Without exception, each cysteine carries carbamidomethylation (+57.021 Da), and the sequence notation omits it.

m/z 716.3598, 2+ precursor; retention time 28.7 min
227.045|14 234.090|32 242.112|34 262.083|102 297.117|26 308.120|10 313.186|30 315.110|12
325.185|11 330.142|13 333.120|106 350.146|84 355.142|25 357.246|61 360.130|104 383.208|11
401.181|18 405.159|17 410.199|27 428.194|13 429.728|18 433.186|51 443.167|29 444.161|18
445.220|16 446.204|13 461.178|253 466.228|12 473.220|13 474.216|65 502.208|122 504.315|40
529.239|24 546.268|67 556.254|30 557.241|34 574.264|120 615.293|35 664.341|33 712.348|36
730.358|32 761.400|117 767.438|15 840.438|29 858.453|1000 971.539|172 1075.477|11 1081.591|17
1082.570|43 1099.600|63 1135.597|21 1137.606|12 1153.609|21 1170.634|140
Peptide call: TCAQLPPCFPIK
Match confidence: very strong, 99%
PTMs: only the fixed ones
Elemental formula: C64H102N16O17S2
Theoretical neutral mass: 1430.7050 Da
Explained intensity: 85%
Backbone bonds with an ion: 8 of 11
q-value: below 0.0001
Protein: Eosinophil peroxidase (Epx, P49290)
Measured neutral mass: 1430.705 Da
Order not shown by the fragments: T1-C2, P10-K12
Labelled peaks: 234.090 [a2], 262.083 [b2], 313.186 [internal AQL], 315.110 [b3-H2O], 333.120 [b3], 355.142 [internal PPC], 357.246 [y3], 360.130 [internal CAQ], 405.159 [internal PCF], 429.728 [y7^2+], 433.186 [a4], 443.167 [b4-H2O], 444.161 [b4-NH3], 461.178 [b4], 502.208 [internal PPCF], 504.315 [y4], 546.268 [a5], 556.254 [b5-H2O], 557.241 [b5-NH3], 574.264 [b5], 615.293 [internal PCFPI], 664.341 [y5], 712.348 [internal PPCFPI], 761.400 [y6], 858.453 [y7], 971.539 [y8], 1075.477 [b9], 1082.570 [y9-NH3], 1099.600 [y9], 1153.609 [y10-NH3], 1170.634 [y10]

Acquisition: This one is from Mus musculus. Conditions of this sample: material: spleen macrophages; health: beta-thalassemia; genotype: Hbbth3/+ (heterozygous beta1/beta2 globin deletion). Protein digestion was performed with trypsin. The instrument in this experiment was timsTOF Pro 2.